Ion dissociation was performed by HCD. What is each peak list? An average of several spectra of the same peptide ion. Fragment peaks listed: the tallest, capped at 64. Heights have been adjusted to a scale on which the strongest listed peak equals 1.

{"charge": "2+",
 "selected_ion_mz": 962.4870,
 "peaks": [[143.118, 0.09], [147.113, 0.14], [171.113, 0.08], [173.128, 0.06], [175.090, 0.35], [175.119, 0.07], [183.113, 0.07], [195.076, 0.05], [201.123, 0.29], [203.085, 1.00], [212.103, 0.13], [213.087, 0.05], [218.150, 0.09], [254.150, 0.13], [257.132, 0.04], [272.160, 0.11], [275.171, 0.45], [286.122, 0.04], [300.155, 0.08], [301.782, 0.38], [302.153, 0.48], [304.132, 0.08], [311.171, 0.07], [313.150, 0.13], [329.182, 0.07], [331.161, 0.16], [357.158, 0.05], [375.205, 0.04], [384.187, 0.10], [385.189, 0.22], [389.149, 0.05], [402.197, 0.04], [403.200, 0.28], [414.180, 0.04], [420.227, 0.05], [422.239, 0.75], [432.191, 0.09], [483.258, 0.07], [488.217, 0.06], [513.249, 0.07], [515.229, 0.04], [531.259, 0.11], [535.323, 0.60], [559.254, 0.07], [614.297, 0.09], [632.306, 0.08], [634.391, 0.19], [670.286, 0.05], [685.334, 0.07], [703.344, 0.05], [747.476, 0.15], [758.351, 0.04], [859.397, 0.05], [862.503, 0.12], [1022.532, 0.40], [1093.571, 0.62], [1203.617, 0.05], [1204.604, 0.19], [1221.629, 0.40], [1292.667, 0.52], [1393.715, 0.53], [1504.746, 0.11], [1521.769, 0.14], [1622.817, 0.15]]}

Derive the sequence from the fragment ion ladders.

In neutral form, the 2+ precursor at m/z 962.4870 has a mass of 1922.959 Da.

The y series is read from the C-terminus and starts from water plus a proton (19.018):
y1 147.113: +128.095 = K
y2 218.150: +71.037 = A
y3 275.171: +57.021 = G
y4 422.239: +147.068 = F
y5 535.323: +113.084 = L/I
y6 634.391: +99.068 = V
y7 747.476: +113.085 = L/I
y8 862.503: +115.027 = D
y 1022.532: +160.029 = a gap consistent with C + G
y 1093.571: +71.039 = A
y 1221.629: +128.058 = Q
y 1292.667: +71.038 = A
y 1393.715: +101.048 = T
y 1521.769: +128.054 = Q
y 1622.817: +101.048 = T
Delta (MH+ - last y): 301.15 = a gap of unknown composition

b series, reading in from the N-terminus, initial value a proton (1.007):
b2 203.085: +202.078 = a gap consistent with A + M, or C + V, or D + S, or T + T
b3 302.153: +99.068 = V
b4 403.200: +101.047 = T
b5 531.259: +128.059 = Q
b6 632.306: +101.047 = T
b7 703.344: +71.038 = A

These steps get as far as <gap 202.078>VTQTAQA<gap 160.029>DLVLFGAK, leaving the gaps open. L = Leu or Ile.

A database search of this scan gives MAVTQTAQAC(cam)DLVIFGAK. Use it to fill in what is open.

202.078: MA, 202.078 by calculation
160.029: C(cam), 160.031 by calculation
The whole peptide comes to 1922.959 Da, against 1922.959 measured.

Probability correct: 99%
Annotation: 143.118 (AV-28 internal), 147.113 (y1), 171.113 (AV internal), 175.090 (a2), 201.123 (y2-17), 203.085 (b2), 218.150 (y2), 254.150 (AVT-18 internal), 272.160 (AVT internal), 275.171 (y3), 302.153 (b3), 311.171 (VTQ-18 internal), 313.150 (TQT-18 internal), 329.182 (VTQ internal), 331.161 (TQT internal), 375.205 (a4), 385.189 (b4-18), 389.149 (C(cam)DL internal), 402.197 (TQTA internal), 403.200 (b4), 422.239 (y4), 488.217 (C(cam)DLV internal), 513.249 (b5-18), 531.259 (b5), 535.323 (y5), 614.297 (b6-18), 632.306 (b6), 634.391 (y6), 685.334 (b7-18), 703.344 (b7), 747.476 (y7), 862.503 (y8), 1022.532 (y9), 1093.571 (y10), 1203.617 (y11-18), 1204.604 (y11-17), 1221.629 (y11), 1292.667 (y12), 1393.715 (y13), 1504.746 (y14-17), 1521.769 (y14), 1622.817 (y15)